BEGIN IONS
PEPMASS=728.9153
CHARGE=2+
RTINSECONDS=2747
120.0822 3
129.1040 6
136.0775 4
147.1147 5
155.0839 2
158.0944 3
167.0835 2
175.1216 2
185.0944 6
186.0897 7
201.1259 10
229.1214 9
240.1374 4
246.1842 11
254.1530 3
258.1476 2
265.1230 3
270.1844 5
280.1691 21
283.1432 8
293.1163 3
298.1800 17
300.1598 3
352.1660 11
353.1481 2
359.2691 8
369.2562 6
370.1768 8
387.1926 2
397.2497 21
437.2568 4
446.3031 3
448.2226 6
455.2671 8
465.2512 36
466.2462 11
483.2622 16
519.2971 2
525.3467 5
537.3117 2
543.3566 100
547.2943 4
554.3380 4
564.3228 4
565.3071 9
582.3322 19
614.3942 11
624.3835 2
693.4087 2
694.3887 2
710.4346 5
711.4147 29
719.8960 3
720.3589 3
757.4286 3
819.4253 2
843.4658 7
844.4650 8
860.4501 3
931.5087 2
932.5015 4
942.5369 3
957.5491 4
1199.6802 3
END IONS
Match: EKEILSGPDILSR
Est. probability: 90%
Modifications: none | Elemental formula: C63H109N17O22 | Intensity explained: 6% | Precursor neutral mass: 1455.816 Da
Ion assignments: y1-NH3 = 158.0944, y1 = 175.1216, b2-H2O = 240.1374, b2 = 258.1476, b3 = 387.1926, y7 = 757.4286, y8 = 844.4650, y9 = 957.5491, y11 = 1199.6802

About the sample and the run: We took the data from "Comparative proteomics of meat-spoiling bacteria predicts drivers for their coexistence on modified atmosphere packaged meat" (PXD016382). Recorded for this sample: material: bacterial cells; medium: meat simulation medium; time: exponential growth phase. Digestion was done with trypsin. The fragmentation method was HCD, and the measurements were made on Q Exactive HF-X.